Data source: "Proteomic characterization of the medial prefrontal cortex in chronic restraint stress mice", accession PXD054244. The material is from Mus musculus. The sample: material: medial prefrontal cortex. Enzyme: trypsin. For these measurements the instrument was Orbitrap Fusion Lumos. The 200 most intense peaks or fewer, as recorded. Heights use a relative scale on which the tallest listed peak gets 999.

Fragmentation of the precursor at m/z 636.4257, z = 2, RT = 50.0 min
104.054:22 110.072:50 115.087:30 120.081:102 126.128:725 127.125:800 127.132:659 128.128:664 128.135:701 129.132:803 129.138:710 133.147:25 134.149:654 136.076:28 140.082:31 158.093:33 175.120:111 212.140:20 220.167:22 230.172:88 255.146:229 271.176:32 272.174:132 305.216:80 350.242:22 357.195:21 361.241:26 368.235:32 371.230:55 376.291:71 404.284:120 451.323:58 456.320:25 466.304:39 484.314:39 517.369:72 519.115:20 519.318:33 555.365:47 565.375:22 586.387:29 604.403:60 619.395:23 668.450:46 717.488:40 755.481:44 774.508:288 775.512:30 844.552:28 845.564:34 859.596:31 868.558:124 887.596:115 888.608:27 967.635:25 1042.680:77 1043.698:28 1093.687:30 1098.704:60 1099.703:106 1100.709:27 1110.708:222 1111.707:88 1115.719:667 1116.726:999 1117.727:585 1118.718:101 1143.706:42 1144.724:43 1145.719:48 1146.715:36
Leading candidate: (tmtpro)-VISLGLLPR
Certainty: confident, 99%
Molecular formula: C53[13C]7H107N13[15N]2O14 | Mass error: +5.6 ppm | Share of listed intensity explained: 65% | Backbone bonds with an ion: 8 of 8 | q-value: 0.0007 | From protein: Dihydroorotate dehydrogenase (quinone), mitochondrial (Dhodh, O35435) | Location: 61-69 | Stretches of unproven order: none
Labelled peaks:
tag reporter: 126.128
tag reporter: 127.125
tag reporter: 127.132
tag reporter: 128.128
tag reporter: 128.135
tag reporter: 129.132
tag reporter: 129.138
tag reporter: 133.147
tag reporter: 134.149
y1-NH3: 158.093
y1: 175.120
y2-NH3: 255.146
y2: 272.174
tag ion: 305.216
y3-NH3: 368.235
int ISLG: 371.230
a1: 376.291
b1: 404.284
b2: 517.369
y5: 555.365
b3-H2O: 586.387
b3: 604.403
y6: 668.450
b4: 717.488
y7: 755.481
b5: 774.508
b5 isotope: 775.512
a6: 859.596
y8: 868.558
b6: 887.596